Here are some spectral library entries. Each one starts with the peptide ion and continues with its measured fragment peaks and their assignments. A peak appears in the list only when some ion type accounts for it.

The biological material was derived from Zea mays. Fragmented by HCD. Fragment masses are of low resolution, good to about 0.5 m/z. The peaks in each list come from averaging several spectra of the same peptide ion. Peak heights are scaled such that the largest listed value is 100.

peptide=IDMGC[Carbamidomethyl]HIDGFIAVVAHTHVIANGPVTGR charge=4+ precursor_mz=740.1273
'120.15' '40' F immonium
'157.10' '28' y1-H2O
'201.11' '71' a2
'229.11' '60' b2
'333.15' '26' y3
'529.28' '40' y5
'586.31' '40' y6
'659.12' '36' b18 3+
'700.40' '64' y7
'701.36' '29' y7 isotope
'715.34' '42' y14 2+ or b13 2+
'764.75' '26' b14 2+ or y15 2+
'771.36' '80' y8
'772.44' '34' y8 isotope
'814.63' '47' y16 2+
'850.12' '100' y17 2+
'884.52' '70' y9
'885.48' '33' y9 isotope
'910.68' '45' y26 3+ or b17-H2O 2+
'919.46' '23' b17 2+
'983.48' '26' y10
'987.86' '29' b18 2+
'1037.57' '30' b19 2+
'1120.59' '47' y11
'1146.41' '68' b10
'1147.41' '53' b10 isotope
'1221.66' '26' y12
Confidence: 99%

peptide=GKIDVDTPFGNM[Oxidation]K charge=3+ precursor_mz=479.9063
'147.12' '29' y1
'169.17' '20' b2-NH3
'186.14' '47' b2
'281.30' '23' b3-H2O
'294.28' '31' y2
'355.28' '85' y6 2+
'396.33' '22' b4-H2O
'465.28' '98' y4
'466.25' '25' y4 isotope
'487.38' '22' b9 2+
'513.40' '49' b5
'612.33' '100' y5
'613.44' '24' y5 isotope
'628.44' '68' b6
'709.44' '76' y6
'711.49' '30' b7-H2O
'729.51' '32' b7
Confidence: 99%

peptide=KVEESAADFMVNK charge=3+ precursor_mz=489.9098
'147.15' '40' y1
'243.19' '24' y2-H2O
'261.18' '100' y2
'360.27' '77' y3
'361.22' '27' y3 isotope
'573.39' '37' b5
'626.39' '30' b6-H2O
'638.44' '65' y5
'644.42' '94' b6
'645.43' '25' b6 isotope
'715.39' '26' b7
'753.51' '67' y6
'824.56' '24' y7
'830.47' '71' b8
Confidence: 99%

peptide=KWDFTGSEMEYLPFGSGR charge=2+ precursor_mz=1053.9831
'402.32' '9' a3
'620.41' '100' y6
'896.59' '22' y8
'1025.50' '15' y9
'1045.38' '16' parent-H2O 2+
'1156.62' '22' y10
'1157.71' '18' y10 isotope
'1372.73' '15' y12
'1373.76' '10' y12 isotope
'1429.76' '37' y13
'1430.79' '29' y13 isotope
'1487.81' '18' b12
'1677.89' '19' y15
'1792.87' '20' y16
'1793.85' '22' y16 isotope
Confidence: 99%

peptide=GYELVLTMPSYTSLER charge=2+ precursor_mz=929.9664
'136.01' '26' Y immonium
'175.17' '15' y1
'193.15' '24' a2
'221.13' '26' b2
'350.21' '32' b3
'351.23' '8' b3 isotope
'399.26' '6' y3-H2O
'435.31' '6' a4
'463.27' '19' b4
'464.32' '7' b4 isotope
'534.33' '10' a5
'562.40' '14' b5
'758.55' '5' b7-H2O
'776.53' '9' b7
'777.44' '6' b7 isotope
'901.59' '6' y15 2+
'935.59' '8' y8-NH3
'952.55' '100' y8
'953.52' '45' y8 isotope
'1083.62' '35' y9
'1084.60' '21' y9 isotope
'1184.63' '52' y10
'1185.64' '34' y10 isotope
'1280.64' '5' y11-NH3
'1297.76' '55' y11
'1298.71' '39' y11 isotope
'1396.82' '14' y12
'1397.80' '13' y12 isotope
Confidence: 99%